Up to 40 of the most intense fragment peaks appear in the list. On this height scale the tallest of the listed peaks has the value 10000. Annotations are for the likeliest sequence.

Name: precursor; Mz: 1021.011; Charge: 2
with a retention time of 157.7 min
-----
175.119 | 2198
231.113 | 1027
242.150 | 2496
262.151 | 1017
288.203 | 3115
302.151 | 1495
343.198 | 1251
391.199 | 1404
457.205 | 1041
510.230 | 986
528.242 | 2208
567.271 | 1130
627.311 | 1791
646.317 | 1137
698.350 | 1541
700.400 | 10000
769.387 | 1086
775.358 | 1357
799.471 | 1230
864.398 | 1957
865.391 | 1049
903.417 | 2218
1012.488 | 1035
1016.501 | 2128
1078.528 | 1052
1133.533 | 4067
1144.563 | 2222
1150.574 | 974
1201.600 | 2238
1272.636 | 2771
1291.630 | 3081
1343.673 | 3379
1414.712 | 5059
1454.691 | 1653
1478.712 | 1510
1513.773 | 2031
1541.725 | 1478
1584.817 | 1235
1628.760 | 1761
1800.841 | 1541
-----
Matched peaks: 700.400: y_6 | 1414.712: y_13 | 1343.673: y_12 | 288.203: y_2 | 1272.636: y_11 | 1201.600: y_10 | 528.242: b_7 | 175.119: y_1 | 1513.773: y_14 | 627.311: b_8 | 698.350: b_9 | 1584.817: y_15 | 799.471: y_7 | 769.387: b_10 | 457.205: b_6 | 510.230: b_7-H2O
ID: GAEGAAAVAAAC[+57.0215]NQVPSLDLR (confident)
PTMs: carbamidomethylation on C12
Chemical formula: C84H141N27O30S
Intensity explained: 51%
Neutral mass: 2040.007 Da
Order not fixed by the main ion series: G1-A6, C12-Q14, P16-D19
Probably mixed in: LQTASSYFQLQEADEGVR (2+), giving 242.150: b_2 | 343.198: b_3 | 646.317: y_6 | 775.358: y_7 | 903.417: y_8 | 1016.501: y_9 | 1144.563: y_10 | 1291.630: y_11 | 1454.691: y_12 | 1541.725: y_13 | 1628.760: y_14 | 1800.841: y_16

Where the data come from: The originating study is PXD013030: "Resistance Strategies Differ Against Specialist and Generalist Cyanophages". Experimental condition: organism: Synechococcus; treatment: cyanophage infection. The peptides result from digestion with trypsin. Instrument and fragmentation method: Q Exactive, HCD.